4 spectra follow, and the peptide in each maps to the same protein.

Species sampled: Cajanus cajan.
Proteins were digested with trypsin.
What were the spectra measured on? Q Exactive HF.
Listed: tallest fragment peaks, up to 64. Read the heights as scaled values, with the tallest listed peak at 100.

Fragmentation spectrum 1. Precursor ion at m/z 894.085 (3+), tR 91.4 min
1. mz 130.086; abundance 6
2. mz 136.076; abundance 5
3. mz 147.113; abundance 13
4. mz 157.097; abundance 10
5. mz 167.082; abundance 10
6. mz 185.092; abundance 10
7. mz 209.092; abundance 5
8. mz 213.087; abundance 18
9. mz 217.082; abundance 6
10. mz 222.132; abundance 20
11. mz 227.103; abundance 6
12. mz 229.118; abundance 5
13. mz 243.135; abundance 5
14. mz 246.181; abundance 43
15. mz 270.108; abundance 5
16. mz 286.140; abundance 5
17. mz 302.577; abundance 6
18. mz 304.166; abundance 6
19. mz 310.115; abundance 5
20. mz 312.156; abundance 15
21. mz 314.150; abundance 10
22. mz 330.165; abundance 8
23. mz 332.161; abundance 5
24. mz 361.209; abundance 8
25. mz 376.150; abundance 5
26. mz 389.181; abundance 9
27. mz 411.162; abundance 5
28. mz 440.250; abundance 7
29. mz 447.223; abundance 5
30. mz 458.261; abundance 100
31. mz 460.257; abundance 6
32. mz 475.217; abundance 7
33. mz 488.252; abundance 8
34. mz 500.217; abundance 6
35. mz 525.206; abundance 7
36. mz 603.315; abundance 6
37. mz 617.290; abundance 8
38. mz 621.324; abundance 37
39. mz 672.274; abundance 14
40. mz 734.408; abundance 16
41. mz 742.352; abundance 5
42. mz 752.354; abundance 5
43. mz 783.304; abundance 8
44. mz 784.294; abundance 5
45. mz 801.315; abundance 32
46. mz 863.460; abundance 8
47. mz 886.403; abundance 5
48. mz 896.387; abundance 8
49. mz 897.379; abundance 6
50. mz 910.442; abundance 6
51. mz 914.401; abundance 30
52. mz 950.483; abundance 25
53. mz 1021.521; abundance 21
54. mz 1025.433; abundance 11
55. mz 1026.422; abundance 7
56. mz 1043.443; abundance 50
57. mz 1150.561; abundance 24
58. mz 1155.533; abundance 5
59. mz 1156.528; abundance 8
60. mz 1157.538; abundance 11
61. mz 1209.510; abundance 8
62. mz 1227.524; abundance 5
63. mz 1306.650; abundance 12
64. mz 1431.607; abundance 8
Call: GDHTNFEIEPSFGVEASELYPDVK (confidence 99%)
Explained peaks: 147.113 y1, 246.181 y2, 361.209 y3, 458.261 y4, 621.324 y5, 734.408 y6, 950.483 y8, 1021.521 y9, 1150.561 y10, 1306.650 y12, 310.115 b3, 411.162 b4, 525.206 b5, 672.274 b6, 801.315 b7, 914.401 b8, 1043.443 b9, 1227.524 b11, 1431.607 b13, 130.086 y1-17, 440.250 y4-18, 603.315 y5-18, 783.304 b7-18, 784.294 b7-17, 896.387 b8-18, 897.379 b8-17, 1025.433 b9-18, 1026.422 b9-17, 1209.510 b11-18, 886.403 a8, 157.097 int(GV), 167.082 int(PS-18), 185.092 int(PS), 209.092 int(EP-18), 213.087 int(PD), 217.082 int(SE), 227.103 int(EP), 229.118 int(VE), 243.135 int(EI), 286.140 int(GVE), 304.166 int(FGV), 312.156 int(PDV), 314.150 int(PSF-18), 330.165 int(SEL), 332.161 int(PSF), 376.150 int(YPD), 389.181 int(PSFG), 475.217 int(YPDV), 488.252 int(PSFGV), 617.290 int(PSFGVE), 136.076 immonium Y

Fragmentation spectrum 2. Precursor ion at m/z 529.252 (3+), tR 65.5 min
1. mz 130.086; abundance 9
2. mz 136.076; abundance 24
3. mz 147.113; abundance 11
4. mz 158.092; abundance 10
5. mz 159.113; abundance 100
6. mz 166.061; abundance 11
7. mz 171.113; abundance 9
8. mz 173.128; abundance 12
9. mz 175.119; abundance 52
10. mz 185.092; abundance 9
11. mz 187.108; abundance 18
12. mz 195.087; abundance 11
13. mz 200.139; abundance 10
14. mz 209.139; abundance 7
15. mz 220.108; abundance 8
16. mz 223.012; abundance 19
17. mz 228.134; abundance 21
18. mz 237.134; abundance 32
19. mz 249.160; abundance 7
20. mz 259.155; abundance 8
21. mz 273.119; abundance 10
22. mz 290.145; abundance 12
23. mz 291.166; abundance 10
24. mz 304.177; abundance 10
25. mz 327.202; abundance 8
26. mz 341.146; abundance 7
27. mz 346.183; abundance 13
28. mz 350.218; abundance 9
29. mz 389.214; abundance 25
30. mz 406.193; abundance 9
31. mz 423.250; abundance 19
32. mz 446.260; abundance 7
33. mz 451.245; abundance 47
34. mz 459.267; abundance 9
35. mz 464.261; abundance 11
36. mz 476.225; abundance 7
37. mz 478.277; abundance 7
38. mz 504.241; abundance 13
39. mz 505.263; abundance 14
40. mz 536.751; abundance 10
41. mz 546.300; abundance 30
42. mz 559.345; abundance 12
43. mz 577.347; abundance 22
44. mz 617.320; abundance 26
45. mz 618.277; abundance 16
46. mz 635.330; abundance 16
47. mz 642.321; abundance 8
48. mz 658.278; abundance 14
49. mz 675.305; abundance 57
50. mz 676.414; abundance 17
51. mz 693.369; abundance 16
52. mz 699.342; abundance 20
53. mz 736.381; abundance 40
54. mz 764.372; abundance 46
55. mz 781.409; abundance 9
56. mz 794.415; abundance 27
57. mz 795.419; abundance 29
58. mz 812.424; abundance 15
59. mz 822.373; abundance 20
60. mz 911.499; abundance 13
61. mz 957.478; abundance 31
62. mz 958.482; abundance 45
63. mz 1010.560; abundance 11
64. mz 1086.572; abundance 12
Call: RFFPSEFGNDVDR (confidence 99%)
Explained peaks: 175.119 y1, 290.145 y2, 389.214 y3, 504.241 y4, 675.305 y6, 822.373 y7, 304.177 b2, 451.245 b3, 635.330 b5, 764.372 b6, 158.092 y1-17, 273.119 y2-17, 658.278 y6-17, 617.320 b5-18, 476.225 b8-17^2, 423.250 a3, 736.381 a6

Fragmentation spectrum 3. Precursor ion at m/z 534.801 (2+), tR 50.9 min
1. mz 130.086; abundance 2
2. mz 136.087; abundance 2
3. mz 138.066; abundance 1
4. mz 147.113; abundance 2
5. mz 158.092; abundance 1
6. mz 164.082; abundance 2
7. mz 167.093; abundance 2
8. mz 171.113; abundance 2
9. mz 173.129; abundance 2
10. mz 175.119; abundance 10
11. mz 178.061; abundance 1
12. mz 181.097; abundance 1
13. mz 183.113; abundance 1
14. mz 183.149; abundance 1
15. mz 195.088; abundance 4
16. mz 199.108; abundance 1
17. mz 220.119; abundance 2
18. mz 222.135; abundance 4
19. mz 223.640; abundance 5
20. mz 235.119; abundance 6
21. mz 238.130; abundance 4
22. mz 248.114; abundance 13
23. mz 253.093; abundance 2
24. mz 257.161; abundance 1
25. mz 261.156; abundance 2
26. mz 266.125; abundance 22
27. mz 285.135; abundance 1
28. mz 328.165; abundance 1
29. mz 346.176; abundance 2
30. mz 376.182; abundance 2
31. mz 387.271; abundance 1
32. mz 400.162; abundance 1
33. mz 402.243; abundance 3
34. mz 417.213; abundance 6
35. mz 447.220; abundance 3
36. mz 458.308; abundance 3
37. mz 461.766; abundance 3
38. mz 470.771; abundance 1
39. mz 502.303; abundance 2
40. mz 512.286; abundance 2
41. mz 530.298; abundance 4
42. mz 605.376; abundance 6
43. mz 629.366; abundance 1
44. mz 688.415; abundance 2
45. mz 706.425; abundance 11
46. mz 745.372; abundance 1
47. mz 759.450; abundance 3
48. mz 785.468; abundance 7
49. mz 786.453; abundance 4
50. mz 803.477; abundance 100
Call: AGHPTFALVR (confidence 99%)
Explained peaks: 175.119 y1, 387.271 y3, 458.308 y4, 605.376 y5, 706.425 y6, 803.477 y7, 402.243 y7^2, 470.771 y8^2, 266.125 b3, 158.092 y1-17, 257.161 y2-17, 688.415 y6-18, 785.468 y7-18, 786.453 y7-17, 461.766 y8-18^2, 248.114 b3-18, 238.130 a3, 167.093 int(GH-28), 171.113 int(PT-28), 181.097 int(PT-18), 195.088 int(GH), 199.108 int(PT), 235.119 int(HP), 328.165 int(PTF-18), 346.176 int(PTF), 417.213 int(PTFA), 530.298 int(PTFAL), 629.366 int(PTFALV)

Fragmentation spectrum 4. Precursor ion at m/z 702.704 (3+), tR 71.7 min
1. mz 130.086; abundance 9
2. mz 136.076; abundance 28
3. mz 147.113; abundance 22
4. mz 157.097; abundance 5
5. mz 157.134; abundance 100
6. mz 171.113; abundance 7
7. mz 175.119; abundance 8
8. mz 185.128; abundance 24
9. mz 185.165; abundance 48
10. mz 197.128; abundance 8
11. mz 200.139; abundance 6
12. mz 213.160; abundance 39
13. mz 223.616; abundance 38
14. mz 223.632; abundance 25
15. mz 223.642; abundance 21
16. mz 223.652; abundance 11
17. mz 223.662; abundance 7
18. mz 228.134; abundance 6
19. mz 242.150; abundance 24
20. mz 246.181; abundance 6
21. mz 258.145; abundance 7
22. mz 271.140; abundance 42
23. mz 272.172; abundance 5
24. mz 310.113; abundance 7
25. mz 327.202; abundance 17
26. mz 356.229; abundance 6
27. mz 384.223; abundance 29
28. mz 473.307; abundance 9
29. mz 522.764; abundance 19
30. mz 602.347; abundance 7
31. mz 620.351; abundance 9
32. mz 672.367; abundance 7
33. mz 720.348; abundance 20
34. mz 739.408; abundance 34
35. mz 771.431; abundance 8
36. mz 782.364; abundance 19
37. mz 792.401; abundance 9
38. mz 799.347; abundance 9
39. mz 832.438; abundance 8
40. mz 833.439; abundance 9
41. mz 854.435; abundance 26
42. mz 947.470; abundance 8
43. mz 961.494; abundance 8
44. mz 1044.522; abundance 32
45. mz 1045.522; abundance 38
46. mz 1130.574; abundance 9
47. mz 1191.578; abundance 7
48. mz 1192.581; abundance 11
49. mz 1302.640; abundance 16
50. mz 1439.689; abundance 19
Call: ALGVNLVHGDLYDHENLVK (confidence 99%)
Explained peaks: 147.113 y1, 246.181 y2, 473.307 y4, 602.347 y5, 739.408 y6, 854.435 y7, 1130.574 y9, 1302.640 y11, 1439.689 y12, 720.348 y12^2, 961.494 y17^2, 185.128 b2, 242.150 b3, 130.086 y1-17, 157.134 a2, 157.097 int(GV), 171.113 int(LG), 185.165 int(LV-28), 200.139 int(NL-28), 213.160 int(LV), 228.134 int(NL), 271.140 int(GVN), 310.113 int(HGD), 327.202 int(VNL), 384.223 int(LGVN), 136.076 immonium Y

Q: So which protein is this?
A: Isoflavone reductase isogeny (KK1_019201, A0A151TC16).

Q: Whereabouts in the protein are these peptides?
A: AGHPTFALVR (27-36), ALGVNLVHGDLYDHENLVK (54-72), RFFPSEFGNDVDR (107-119), GDHTNFEIEPSFGVEASELYPDVK (275-298).

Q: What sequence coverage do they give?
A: They cover 66 of 310 residues (21%).